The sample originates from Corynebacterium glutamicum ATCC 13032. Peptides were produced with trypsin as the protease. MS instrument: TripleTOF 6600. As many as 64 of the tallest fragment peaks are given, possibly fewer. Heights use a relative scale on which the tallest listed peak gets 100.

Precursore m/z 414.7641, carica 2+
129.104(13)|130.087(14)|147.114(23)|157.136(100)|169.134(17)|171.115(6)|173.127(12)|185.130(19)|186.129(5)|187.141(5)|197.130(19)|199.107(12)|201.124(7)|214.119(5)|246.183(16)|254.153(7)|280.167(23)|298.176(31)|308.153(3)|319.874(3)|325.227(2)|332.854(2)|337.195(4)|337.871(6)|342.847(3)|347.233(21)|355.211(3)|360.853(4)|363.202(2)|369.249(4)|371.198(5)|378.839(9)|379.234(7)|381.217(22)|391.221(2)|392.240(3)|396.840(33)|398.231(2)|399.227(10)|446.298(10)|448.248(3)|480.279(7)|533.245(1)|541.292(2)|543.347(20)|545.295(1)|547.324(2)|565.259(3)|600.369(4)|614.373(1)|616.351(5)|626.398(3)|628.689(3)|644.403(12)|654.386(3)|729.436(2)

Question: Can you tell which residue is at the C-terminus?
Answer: Lysine, K.

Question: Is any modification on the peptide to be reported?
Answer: No, none.

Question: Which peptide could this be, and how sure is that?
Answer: AITPVTVK
Confidence: confident

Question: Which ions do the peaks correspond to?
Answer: y1 147.114, y2 246.183, y3 347.233, y4 446.298, y5 543.347, y6 644.403, b2 185.130, y1-H2O 129.104, y1-NH3 130.087, y6-H2O 626.398, a2 157.136, internal-PV-CO 169.134, internal-PV 197.130, internal-VT 201.124, internal-TPV-H2O 280.167, internal-TPV 298.176, internal-TPVT 399.227

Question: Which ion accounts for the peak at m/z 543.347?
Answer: Peak at m/z 543.347, assigned y5: the last 5 residues (PVTVK), charge 1+.

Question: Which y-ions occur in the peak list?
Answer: y1, y2, y3, y4, y5 and y6.

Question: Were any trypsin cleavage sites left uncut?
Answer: None present.